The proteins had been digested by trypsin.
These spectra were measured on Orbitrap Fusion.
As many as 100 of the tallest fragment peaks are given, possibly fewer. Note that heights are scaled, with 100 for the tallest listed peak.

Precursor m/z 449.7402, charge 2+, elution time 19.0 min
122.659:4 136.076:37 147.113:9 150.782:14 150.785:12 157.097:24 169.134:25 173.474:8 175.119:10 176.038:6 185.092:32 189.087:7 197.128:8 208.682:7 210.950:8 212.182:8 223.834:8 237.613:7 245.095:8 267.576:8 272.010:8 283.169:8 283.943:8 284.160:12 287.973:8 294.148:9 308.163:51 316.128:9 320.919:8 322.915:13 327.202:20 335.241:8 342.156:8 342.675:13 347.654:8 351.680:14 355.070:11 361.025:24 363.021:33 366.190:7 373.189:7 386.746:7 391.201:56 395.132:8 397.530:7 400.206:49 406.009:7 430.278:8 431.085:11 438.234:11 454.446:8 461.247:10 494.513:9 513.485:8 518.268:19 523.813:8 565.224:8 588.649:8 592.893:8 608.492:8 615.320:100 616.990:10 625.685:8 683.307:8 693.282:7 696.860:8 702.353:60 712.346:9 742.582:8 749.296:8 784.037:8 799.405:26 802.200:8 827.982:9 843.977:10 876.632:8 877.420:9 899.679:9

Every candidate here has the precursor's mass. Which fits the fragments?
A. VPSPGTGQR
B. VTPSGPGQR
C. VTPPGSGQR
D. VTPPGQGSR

A fits best. How many b and y ions does each candidate match? 12 for A, 3 for B, 3 for C and 3 for D.

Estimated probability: 99%
Matched peaks: PS-CO internal 157.10; a2 169.13; y1 175.12; PS internal 185.09; b2 197.13; b3 284.16; y6^2+ 308.16; y7-H2O^2+ 342.68; y7^2+ 351.68; y8-H2O^2+ 391.20; y8^2+ 400.21; b5 438.23; y4 461.25; y5 518.27; y6 615.32; y7 702.35; y8 799.41